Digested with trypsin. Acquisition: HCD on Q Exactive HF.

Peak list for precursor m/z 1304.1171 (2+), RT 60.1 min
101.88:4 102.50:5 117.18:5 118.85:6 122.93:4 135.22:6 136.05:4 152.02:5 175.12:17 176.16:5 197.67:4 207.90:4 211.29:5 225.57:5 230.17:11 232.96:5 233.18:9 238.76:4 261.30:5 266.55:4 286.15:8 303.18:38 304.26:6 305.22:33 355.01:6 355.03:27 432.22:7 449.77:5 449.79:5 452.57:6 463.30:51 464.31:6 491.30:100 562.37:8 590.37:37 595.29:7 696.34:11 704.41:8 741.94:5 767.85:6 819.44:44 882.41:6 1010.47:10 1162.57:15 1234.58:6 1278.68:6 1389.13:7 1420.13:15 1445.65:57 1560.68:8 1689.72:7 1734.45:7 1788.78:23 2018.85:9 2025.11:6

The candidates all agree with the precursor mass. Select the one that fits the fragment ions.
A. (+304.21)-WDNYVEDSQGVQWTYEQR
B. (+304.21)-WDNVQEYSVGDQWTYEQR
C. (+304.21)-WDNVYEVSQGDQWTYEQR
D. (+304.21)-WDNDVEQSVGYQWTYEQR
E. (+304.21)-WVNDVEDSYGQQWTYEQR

(+304.21)-WVNDVEDSYGQQWTYEQR, candidate E. Ion types: b and y; matched: 8 for A, 10 for B, 10 for C, 8 for D and 16 for E.

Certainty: 0.99
Ion assignments: 175.12 y(1); 286.15 y(2)-NH3; 303.18 y(2); 305.22 whole tag; 432.22 y(3); 463.30 a(1); 491.30 b(1); 562.37 a(2); 590.37 b(2); 595.29 y(4); 696.34 y(5); 704.41 b(3); 819.44 b(4); 882.41 y(6); 1010.47 y(7); 1162.57 b(7); 1445.65 y(11); 1560.68 y(12); 1689.72 y(13); 1788.78 y(14)